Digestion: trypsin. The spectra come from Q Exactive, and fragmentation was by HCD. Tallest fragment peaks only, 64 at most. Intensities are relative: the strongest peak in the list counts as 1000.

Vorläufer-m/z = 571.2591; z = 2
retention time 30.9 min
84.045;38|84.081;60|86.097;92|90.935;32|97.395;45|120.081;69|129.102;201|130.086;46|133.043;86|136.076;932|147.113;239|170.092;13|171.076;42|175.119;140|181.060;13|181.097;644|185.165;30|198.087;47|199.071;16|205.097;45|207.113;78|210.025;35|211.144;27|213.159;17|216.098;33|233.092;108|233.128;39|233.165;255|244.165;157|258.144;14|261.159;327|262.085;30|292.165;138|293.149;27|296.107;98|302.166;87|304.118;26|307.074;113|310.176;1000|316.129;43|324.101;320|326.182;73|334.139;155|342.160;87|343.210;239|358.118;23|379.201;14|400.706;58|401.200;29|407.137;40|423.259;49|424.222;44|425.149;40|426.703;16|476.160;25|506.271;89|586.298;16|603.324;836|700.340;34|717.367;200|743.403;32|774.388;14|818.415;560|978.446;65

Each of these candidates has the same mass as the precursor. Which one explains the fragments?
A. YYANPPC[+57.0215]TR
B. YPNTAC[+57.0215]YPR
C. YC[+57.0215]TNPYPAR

Answer: C (YC[+57.0215]TNPYPAR).

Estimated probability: 0.99
Peaks accounted for: y1 +R at 175.12, y3 +PA at 343.21, y4 +Y at 506.27, y5 +P at 603.32, y5²⁺ at 302.17, y6 +N at 717.37, y7 +T at 818.42, y8 +C[+57.0215] at 978.45, b2 +YC[+57.0215] at 324.10, b3 +T at 425.15, y3-NH3 at 326.18, y5-NH3 at 586.30, y6-NH3 at 700.34, y7-H2O²⁺ at 400.71, y7-NH3²⁺ at 401.20, b3-H2O at 407.14, a2 at 296.11, int TN-H2O at 198.09, int TN at 216.10, int C[+57.0215]T at 262.09, imm. C(cam) at 133.04, imm. Y at 136.08